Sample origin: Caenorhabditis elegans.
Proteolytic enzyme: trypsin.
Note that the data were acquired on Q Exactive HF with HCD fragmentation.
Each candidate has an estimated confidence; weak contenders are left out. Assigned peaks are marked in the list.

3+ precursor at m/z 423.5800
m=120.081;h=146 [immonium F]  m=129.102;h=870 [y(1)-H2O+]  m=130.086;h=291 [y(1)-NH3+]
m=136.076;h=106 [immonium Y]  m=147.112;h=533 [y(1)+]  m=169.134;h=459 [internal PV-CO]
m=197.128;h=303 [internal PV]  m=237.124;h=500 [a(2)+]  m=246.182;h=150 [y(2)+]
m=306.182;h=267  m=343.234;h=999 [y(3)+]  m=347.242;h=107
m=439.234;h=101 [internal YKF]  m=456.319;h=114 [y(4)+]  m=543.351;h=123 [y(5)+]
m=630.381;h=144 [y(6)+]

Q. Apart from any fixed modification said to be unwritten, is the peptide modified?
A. None to report.

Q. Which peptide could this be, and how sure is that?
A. TYKFVSSLPVK (0.99)

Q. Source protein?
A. Propionyl-CoA carboxylase alpha chain, mitochondrial (pcca-1, Q19842), residues 546 to 556.

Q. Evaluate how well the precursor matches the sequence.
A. The calculated m/z comes out at 423.5798, for an error of +0.4 ppm.